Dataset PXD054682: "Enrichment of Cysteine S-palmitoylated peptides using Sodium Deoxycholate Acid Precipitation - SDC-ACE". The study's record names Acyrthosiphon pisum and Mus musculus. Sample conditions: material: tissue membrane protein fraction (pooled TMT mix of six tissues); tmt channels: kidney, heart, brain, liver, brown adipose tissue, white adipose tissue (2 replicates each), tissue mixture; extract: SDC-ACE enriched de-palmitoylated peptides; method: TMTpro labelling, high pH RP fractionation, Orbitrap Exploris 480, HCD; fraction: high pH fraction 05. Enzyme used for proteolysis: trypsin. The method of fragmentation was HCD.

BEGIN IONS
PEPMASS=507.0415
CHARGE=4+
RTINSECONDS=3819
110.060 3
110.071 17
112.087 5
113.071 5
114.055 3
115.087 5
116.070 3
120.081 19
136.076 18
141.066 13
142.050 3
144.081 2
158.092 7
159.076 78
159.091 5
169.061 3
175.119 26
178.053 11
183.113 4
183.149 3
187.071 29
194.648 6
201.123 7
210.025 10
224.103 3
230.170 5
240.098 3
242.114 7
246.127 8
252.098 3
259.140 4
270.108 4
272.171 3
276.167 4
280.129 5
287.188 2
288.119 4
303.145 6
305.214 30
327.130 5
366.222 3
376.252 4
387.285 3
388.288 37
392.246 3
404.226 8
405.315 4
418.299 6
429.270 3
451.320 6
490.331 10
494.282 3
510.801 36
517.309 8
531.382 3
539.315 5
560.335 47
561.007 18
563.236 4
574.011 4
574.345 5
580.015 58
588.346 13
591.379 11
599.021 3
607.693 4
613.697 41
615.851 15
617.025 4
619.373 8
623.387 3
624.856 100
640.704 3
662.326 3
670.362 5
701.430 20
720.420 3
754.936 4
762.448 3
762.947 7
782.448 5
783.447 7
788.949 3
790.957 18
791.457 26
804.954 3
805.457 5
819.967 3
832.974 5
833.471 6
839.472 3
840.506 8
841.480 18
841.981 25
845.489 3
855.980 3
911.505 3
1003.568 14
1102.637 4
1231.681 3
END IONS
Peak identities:
  112.087 immonium R-NH3
  136.076 immonium Y
  158.092 y1-NH3
  159.076 a2
  169.061 b2-H2O
  175.119 y1
  187.071 b2
  259.140 y2-NH3
  270.108 b3-H2O
  276.167 y2
  288.119 b3
  305.214 whole tag
  327.130 b4-H2O
  404.226 y3
  429.270 y7(2+)
  490.331 internal GK(+304.21)
  510.801 y8(2+)
  517.309 y4
  560.335 y9(2+)
  561.007 y11(3+)
  580.015 y12(3+)
  588.346 y5
  591.379 internal TGK(+304.21)
  613.697 y13(3+)
  615.851 y10-H2O(2+)
  619.373 internal GK(+304.21)E
  624.856 y10(2+)
  701.430 y6
  720.420 internal TGK(+304.21)E
  840.506 y7-NH3
  1003.568 y8-NH3
  1102.637 y9-NH3
  1231.681 y10-NH3
Hits:
#1 DATGK(+304.21)EVYRLALQTR (0.99)
Mods: a TMTpro tag on K5
Elemental formula: C82[13C]7H150N24[15N]2O27
Calculated mass: 2024.1339 Da
Mass error: +1.5 ppm
Bond coverage: 13 of 14
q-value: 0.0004
Protein match: Glycine dehydrogenase (decarboxylating), mitochondrial (Gldc, Q91W43)
Position in protein: 359-373
Species: Mus musculus